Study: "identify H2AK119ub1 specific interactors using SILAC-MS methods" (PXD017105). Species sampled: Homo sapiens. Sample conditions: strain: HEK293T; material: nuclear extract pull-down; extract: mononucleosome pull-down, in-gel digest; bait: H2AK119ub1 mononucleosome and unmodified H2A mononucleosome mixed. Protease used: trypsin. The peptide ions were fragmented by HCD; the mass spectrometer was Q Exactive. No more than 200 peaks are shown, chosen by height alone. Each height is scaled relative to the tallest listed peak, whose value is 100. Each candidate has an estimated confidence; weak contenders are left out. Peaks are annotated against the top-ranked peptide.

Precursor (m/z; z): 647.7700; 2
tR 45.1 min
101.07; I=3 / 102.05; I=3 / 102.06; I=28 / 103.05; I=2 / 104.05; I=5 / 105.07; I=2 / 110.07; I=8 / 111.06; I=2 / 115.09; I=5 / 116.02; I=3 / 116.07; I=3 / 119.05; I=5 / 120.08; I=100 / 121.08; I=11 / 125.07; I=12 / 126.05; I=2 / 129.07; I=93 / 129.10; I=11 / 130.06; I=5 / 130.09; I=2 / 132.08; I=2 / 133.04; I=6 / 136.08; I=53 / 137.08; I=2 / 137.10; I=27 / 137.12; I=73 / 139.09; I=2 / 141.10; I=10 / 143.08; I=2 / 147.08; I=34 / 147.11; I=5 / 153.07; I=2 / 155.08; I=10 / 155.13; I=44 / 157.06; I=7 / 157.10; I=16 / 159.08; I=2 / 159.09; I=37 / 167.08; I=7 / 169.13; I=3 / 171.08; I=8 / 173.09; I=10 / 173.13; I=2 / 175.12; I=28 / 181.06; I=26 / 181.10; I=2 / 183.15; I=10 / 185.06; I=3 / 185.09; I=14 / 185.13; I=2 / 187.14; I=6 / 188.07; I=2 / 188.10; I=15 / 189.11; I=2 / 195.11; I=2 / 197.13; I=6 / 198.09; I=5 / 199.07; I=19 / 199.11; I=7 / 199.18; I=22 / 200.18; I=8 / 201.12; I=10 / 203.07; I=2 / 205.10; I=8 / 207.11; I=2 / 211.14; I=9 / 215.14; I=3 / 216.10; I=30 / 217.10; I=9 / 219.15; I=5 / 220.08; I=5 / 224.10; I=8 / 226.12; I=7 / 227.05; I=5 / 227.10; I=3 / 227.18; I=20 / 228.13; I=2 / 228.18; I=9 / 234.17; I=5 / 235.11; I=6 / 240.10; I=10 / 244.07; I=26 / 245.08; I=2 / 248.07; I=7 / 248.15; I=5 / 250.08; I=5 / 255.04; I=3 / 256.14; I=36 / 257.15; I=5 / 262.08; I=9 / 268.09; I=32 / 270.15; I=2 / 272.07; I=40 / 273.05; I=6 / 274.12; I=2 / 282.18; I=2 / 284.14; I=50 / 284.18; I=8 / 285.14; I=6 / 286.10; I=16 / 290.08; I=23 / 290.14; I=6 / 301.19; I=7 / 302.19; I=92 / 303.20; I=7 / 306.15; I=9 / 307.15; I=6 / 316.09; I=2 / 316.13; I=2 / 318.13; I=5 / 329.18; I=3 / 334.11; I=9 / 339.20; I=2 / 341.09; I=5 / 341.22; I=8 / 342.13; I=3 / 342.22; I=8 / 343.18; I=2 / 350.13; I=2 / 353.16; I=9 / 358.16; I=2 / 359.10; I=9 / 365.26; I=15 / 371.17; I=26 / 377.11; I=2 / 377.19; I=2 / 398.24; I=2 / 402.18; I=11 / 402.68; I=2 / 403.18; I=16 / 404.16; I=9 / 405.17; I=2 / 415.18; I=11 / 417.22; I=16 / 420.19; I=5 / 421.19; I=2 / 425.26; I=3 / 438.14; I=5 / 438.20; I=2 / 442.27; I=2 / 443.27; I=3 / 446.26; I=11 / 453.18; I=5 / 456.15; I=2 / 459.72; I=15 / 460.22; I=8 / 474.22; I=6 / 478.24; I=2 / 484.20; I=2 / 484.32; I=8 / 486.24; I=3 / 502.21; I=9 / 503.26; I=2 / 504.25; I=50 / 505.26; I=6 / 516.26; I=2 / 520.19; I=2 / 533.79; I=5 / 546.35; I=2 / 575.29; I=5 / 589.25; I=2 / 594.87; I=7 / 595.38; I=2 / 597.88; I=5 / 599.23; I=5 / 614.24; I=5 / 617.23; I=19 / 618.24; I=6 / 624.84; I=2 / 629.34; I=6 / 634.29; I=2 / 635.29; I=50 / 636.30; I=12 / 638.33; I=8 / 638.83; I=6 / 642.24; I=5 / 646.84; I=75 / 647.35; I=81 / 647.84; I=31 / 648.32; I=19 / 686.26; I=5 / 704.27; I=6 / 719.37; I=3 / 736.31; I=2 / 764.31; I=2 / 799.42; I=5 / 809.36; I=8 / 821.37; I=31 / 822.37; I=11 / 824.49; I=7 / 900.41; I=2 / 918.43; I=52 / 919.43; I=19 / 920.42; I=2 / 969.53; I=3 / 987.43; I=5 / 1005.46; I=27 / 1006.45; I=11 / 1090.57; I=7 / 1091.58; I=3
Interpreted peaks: 155.13 = y1+, 302.19 = y2+, 417.22 = y3+, 504.25 = y4+, 635.29 = y5+, 821.37 = y6+, 918.43 = y7+, 459.72 = y7++, 1005.46 = y8+, 290.08 = b2+, 377.11 = b3+, 137.12 = y1-H2O+, 284.18 = y2-H2O+, 486.24 = y4-H2O+, 272.07 = b2-H2O+, 359.10 = b3-H2O+, 456.15 = b4-H2O+, 642.24 = b5-H2O+, 102.06 = a1+, 262.08 = a2+, 316.09 = internal-MSD-H2O, 334.11 = internal-MSD, 350.13 = internal-SDF, 353.16 = internal-SPW-H2O, 371.17 = internal-SPW, 415.18 = internal-PWM, 502.21 = internal-SPWM, 520.19 = internal-WMSD, 617.23 = internal-PWMSD, 764.31 = internal-PWMSDF, 104.05 = M immonium, 120.08 = F immonium, 133.04 = C(cam) immonium, 159.09 = W immonium, 121.08 = F immonium isotope, 303.20 = y2+ isotope, 460.22 = y7++ isotope, 505.26 = y4+ isotope, 618.24 = internal-PWMSD isotope, 636.30 = y5+ isotope, 822.37 = y6+ isotope, 919.43 = y7+ isotope, 920.42 = y7+ 2nd isotope
Candidates:
  EC(cam)SPWMSDFK(+8)	99%
Precursor error: +0.4 ppm | Backbone bonds with an ion: 8 of 9 | Protein match: DNA-dependent protein kinase catalytic subunit (PRKDC, P78527) | Position in protein: 3682-3691 | Neutral mass: 1293.525 Da | Order not shown by the fragments: E1-C2